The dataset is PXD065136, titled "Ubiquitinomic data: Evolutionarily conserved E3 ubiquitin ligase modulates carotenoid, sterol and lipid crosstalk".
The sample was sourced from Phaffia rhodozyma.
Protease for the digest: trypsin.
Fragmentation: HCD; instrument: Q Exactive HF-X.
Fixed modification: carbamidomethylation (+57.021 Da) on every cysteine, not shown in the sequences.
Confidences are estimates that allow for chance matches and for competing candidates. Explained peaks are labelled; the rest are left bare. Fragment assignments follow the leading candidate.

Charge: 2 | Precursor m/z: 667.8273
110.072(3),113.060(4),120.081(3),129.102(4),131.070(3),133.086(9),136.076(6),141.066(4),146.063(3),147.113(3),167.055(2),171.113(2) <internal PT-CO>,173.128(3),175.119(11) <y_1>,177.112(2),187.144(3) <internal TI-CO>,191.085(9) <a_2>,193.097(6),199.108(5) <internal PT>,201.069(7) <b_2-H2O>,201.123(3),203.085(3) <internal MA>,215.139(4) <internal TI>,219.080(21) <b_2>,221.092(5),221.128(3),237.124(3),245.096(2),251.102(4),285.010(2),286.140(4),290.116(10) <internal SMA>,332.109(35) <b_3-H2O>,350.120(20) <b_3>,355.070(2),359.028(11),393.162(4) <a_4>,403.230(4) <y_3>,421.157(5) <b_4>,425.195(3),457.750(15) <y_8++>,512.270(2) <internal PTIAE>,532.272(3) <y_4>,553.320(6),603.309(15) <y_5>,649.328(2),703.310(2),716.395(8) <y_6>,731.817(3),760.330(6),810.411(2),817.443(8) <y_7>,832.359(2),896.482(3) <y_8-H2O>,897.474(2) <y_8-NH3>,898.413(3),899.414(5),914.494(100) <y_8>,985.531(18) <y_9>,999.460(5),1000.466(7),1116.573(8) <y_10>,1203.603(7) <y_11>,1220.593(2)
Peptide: MSMAPTIAEVER
Estimated confidence: confident, 99%
Modifications: none
Monoisotopic mass: 1333.6370 Da
Error: +2.3 ppm
Intensity explained: 70%
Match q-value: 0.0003
Protein's organism: Phaffia rhodozyma
Measured neutral mass: 1333.640 Da